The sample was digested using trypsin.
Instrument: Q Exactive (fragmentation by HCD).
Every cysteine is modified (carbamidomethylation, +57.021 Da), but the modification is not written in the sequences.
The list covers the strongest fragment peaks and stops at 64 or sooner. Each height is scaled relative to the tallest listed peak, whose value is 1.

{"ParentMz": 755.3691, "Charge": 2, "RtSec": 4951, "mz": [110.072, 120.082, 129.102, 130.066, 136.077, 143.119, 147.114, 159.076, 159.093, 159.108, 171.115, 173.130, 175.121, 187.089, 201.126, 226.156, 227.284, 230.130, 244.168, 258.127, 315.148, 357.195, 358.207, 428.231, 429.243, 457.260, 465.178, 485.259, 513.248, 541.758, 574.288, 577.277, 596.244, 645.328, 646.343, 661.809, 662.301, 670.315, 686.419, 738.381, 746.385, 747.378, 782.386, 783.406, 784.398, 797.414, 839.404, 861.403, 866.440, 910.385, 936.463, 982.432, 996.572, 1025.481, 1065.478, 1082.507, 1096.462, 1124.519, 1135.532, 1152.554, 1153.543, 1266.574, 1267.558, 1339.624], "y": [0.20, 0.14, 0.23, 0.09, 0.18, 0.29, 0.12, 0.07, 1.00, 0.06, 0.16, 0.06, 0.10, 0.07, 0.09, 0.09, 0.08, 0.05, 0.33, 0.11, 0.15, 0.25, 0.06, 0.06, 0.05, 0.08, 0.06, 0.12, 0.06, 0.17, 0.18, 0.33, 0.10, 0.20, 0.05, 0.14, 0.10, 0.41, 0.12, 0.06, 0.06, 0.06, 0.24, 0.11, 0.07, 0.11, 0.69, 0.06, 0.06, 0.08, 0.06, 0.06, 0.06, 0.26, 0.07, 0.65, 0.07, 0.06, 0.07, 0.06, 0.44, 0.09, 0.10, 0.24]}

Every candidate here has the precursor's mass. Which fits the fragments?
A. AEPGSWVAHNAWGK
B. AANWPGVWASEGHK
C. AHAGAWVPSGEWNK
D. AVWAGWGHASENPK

Candidate D.

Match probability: 99%
What each peak is: immonium H 110.07 | y1-H2O+ 129.10 | a2+ 143.12 | y1+ 147.11 | internal-AS 159.08 | immonium W 159.09 | b2+ 171.12 | y2-H2O+ 226.16 | internal-WA-CO 230.13 | y2+ 244.17 | internal-WA 258.13 | internal-WAG 315.15 | b3+ 357.20 | y3+ 358.21 | b4+ 428.23 | a5+ 457.26 | b5+ 485.26 | y9++ 513.25 | y10++ 541.76 | y5+ 574.29 | y11++ 577.28 | y6+ 645.33 | y12-NH3++ 661.81 | y12++ 670.32 | y7+ 782.39 | y8+ 839.40 | b9+ 936.46 | y9+ 1025.48 | y10-NH3+ 1065.48 | y10+ 1082.51 | y11-H2O+ 1135.53 | y11+ 1153.54 | b12+ 1266.57 | y12+ 1339.62